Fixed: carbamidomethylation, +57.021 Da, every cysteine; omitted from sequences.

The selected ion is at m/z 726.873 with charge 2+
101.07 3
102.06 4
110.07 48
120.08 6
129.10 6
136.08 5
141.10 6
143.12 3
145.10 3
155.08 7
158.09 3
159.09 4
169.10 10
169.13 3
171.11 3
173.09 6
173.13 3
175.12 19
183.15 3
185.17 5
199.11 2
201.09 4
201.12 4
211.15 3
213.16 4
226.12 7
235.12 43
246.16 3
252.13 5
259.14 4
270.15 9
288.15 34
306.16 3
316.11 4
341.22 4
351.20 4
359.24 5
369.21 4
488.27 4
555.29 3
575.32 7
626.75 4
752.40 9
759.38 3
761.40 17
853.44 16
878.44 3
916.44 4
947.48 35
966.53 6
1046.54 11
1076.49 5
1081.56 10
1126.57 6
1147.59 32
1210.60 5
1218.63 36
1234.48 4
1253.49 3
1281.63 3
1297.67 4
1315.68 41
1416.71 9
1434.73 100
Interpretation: HPATVWWSEIAR - very high
PTMs: none
Elemental formula: C68H97N19O17
Explained intensity: 61%
Backbone bonds with an ion: 10 of 11
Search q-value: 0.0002
From protein: Methyltransferase type 11 domain-containing protein (SRIMR7_18250, A0ABY3Z2W7)
Position in protein: 121-132
Precursor neutral mass: 1451.731 Da
Residues the ladder does not order: S8-E9
Marked peaks: Imm-E at 102.06; Imm-H at 110.07; internal-PA-CO at 141.10; internal-AT-CO at 145.10; internal-AT-H2O at 155.08; y1-NH3 at 158.09; Imm-W at 159.09; internal-PA at 169.10; internal-AT at 173.09; internal-TV-CO at 173.13; y1 at 175.12; internal-TV at 201.12; b2 at 235.12; y2 at 246.16; internal-PAT-H2O at 252.13; internal-PAT at 270.15; b3-H2O at 288.15; b3 at 306.16; y3 at 359.24; internal-PATV at 369.21; y5 at 575.32; y6 at 761.40; b7 at 878.44; y7 at 947.48; y8 at 1046.54; b9-H2O at 1076.49; y9 at 1147.59; y10 at 1218.63; y11-H2O at 1297.67; y11 at 1315.68

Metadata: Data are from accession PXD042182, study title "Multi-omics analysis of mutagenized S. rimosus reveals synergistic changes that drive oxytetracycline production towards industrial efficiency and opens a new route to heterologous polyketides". The sample analysed here came from Streptomyces rimosus subsp. rimosus. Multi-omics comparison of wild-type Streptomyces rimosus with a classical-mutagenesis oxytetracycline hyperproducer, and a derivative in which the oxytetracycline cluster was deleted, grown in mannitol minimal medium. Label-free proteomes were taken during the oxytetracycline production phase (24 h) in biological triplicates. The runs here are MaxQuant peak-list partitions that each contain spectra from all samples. Sample conditions: material: cells. Protease for the digest: trypsin. These spectra were measured on Q Exactive HF. The software merged each recognised isotope cluster into one peak at charge 1.